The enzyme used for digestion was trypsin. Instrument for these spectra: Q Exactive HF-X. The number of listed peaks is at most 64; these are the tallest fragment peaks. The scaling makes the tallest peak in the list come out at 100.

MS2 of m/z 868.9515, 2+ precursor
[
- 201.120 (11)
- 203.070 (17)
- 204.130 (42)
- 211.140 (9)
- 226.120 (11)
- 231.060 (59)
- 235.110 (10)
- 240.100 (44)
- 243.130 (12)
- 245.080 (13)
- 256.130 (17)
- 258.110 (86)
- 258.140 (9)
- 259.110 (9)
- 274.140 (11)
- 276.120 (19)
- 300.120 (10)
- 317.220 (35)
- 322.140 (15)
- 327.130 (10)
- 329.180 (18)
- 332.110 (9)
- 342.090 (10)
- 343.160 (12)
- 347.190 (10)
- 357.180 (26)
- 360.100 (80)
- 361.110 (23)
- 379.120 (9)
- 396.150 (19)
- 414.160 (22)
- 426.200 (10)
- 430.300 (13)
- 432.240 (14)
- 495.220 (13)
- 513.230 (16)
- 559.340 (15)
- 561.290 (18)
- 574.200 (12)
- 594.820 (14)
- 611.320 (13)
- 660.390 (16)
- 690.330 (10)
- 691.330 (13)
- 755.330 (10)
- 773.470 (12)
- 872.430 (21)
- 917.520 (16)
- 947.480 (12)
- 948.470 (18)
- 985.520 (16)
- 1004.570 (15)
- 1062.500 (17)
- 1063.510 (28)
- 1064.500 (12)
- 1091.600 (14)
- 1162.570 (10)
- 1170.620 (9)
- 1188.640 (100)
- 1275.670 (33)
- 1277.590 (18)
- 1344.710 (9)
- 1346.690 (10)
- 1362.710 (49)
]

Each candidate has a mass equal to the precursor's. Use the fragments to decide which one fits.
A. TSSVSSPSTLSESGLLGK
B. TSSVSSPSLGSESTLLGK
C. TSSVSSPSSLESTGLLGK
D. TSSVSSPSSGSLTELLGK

D, namely TSSVSSPSSGSLTELLGK.

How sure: 99%
Ion assignments:
204.130	y2 +GK
317.220	y3 +L
430.300	y4 +L
559.340	y5 +E
660.390	y6 +T
773.470	y7 +L
917.520	y9 +GS
1004.570	y10 +S
1091.600	y11 +S
1188.640	y12 +P
594.820	y12++
1275.670	y13 +S
1362.710	y14 +S
276.120	b3 +TSS
1170.620	y12-H2O
1344.710	y14-H2O
258.110	b3-H2O
357.180	b4-H2O
256.130	internal SSV-H2O
274.140	internal SSV